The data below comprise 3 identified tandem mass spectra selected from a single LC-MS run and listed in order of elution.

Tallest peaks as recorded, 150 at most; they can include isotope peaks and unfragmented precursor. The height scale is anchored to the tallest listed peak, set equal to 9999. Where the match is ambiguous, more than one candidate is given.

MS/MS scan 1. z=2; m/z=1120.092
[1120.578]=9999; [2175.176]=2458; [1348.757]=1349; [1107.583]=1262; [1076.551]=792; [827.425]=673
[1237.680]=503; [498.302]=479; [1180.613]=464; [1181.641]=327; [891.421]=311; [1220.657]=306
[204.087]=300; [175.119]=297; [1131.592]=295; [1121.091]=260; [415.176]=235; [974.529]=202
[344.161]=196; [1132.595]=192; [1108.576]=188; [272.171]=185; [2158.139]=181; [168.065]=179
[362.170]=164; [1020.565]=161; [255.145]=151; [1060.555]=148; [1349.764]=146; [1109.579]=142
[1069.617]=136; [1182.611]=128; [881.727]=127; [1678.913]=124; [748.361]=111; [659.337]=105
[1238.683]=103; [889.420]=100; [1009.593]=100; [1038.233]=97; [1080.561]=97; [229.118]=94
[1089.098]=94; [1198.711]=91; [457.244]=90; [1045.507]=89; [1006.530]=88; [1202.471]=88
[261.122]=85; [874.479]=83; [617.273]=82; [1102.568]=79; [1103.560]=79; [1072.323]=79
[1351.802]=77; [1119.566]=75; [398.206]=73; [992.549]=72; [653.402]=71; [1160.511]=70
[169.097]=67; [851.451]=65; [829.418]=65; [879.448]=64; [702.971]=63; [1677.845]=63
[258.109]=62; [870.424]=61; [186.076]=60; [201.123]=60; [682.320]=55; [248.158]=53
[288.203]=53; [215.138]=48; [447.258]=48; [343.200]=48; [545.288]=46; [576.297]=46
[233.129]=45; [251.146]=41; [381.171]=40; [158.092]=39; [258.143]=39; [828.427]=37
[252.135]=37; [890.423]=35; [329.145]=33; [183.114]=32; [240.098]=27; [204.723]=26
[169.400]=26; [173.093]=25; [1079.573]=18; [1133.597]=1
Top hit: VELRPPTQADLKPAM[+15.9949]EQATK (confidence 0.90)
Fragment ions: a2 at 201.123; b2 at 229.118; y2 at 248.158; internal EQA at 329.145; y4 at 447.258; b4 at 498.302; b10-H2O++ at 545.288; y5 at 576.297; y6-CH4SO at 659.337; y8-CH4SO at 827.425; y8-CH4SO 13C at 828.427; y8 at 891.421; b9-H2O at 974.529; b9 at 992.549; b10 at 1107.583; b10 13C at 1108.576; b10 13C2 at 1109.579; b11 at 1220.657; b12 at 1348.757; b12 13C at 1349.764

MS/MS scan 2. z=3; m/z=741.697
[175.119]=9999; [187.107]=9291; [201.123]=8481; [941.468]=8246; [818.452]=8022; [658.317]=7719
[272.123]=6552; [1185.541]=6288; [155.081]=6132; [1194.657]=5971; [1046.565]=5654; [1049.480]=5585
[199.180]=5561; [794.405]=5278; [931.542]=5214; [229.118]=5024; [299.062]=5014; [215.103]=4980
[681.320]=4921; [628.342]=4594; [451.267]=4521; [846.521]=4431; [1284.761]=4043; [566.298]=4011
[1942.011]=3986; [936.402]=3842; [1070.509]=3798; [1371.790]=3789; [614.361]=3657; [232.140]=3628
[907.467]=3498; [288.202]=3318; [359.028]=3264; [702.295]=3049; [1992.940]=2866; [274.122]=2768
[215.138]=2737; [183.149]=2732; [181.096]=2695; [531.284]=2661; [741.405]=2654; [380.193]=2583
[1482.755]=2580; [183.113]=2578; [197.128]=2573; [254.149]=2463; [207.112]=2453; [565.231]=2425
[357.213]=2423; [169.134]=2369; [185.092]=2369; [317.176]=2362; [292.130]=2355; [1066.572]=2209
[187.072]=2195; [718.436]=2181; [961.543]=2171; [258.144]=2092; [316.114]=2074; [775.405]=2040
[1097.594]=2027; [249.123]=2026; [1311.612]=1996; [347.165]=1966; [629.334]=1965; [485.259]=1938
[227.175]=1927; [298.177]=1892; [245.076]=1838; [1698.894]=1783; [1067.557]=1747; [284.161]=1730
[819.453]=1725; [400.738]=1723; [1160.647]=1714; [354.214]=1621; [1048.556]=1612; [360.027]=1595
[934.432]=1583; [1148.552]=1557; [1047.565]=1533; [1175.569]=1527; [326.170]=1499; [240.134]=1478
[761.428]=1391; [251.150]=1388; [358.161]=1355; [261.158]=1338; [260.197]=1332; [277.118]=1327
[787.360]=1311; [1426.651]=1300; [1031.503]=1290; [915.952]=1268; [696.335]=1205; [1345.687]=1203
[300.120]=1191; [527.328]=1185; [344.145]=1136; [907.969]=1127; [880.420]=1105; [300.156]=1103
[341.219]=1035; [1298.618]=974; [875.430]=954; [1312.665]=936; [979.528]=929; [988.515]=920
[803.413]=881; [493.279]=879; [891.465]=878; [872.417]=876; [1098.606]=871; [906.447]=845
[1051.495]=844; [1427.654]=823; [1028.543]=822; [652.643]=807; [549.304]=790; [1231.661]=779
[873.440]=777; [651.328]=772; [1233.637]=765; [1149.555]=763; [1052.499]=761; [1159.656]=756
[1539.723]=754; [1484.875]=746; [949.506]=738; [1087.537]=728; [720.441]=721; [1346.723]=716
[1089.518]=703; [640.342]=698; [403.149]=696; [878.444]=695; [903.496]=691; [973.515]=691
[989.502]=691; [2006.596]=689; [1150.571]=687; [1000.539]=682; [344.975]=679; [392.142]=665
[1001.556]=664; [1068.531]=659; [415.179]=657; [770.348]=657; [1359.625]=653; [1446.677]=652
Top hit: GPVETSILDYVLSFHGSNC[+57.0215]K (confidence 0.90)
Fragment ions: b2 at 155.081; b3 at 254.149; y5-H2O++ at 274.122; y5 at 565.231; y6 at 702.295; y8 at 936.402; y9 at 1049.480; y10 at 1148.552; y10 13C at 1149.555; y11 at 1311.612; y12 at 1426.651; y12 13C at 1427.654; y13 at 1539.723
Probably co-isolated: IEHIFYSVADLFEPVDDGR/3 at m/z 741.37, with y1 at 175.119; y2 at 232.140; y3 at 347.165; b3 at 380.193; b4 at 493.279; b5 at 640.342; y6 at 658.317; y7 at 787.360; b8 at 989.502; b10 at 1175.569

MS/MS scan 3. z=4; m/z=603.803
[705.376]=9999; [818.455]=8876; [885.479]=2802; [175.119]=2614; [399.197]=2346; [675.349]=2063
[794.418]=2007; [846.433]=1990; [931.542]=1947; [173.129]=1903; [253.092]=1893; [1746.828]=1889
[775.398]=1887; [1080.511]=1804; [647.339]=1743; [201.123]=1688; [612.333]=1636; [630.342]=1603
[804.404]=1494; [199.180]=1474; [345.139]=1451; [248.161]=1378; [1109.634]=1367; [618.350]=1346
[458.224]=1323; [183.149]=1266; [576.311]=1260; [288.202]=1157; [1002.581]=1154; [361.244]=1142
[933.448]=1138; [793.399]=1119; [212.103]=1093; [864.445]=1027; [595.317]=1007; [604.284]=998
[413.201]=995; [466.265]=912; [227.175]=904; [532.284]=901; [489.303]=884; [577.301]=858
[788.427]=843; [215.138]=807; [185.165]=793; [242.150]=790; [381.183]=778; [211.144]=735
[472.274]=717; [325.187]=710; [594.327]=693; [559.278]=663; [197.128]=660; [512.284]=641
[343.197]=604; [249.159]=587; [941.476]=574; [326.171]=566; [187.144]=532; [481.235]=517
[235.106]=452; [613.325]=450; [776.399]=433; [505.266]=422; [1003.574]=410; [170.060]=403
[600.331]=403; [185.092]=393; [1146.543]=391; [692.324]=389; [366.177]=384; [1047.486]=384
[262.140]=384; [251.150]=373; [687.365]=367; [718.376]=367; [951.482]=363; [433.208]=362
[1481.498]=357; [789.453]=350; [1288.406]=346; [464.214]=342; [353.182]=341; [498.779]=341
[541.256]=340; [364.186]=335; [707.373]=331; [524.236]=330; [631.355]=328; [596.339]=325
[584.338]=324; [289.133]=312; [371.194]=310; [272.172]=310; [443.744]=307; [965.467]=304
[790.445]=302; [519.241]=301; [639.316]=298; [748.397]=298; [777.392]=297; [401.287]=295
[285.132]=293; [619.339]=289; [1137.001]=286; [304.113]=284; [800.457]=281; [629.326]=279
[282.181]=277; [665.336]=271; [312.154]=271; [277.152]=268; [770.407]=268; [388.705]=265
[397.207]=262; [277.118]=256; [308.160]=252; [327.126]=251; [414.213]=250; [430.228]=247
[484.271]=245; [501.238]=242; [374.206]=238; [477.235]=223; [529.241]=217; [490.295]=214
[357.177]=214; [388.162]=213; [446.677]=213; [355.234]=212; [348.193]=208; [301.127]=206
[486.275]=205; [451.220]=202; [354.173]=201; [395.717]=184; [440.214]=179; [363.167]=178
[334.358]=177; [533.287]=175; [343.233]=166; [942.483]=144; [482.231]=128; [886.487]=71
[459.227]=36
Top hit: FGVYHSLFEWFNPLYLHDK (confidence 0.90)
Fragment ions: y2 at 262.140; y3-H2O at 381.183; y3 at 399.197; y4 at 512.284; y5 at 675.349; y6-H2O at 770.407; y6 at 788.427; b7 at 804.404; y7 at 885.479; y7 13C at 886.487; b8-H2O at 933.448; b8 at 951.482; b9 at 1080.511

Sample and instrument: Derived from Schistosoma mansoni. The study maps the proteins of the esophagus and gut of adult Schistosoma mansoni to find vaccine candidates targeted by protective immunity. Dissected esophageal fragments and male heads were compared by shotgun proteomics with the posterior third of the male body, used as a reference proteome for relative quantification. The sample: material: male head; time: adult, 45 days after mouse infection; sex: male. The sample was digested using trypsin.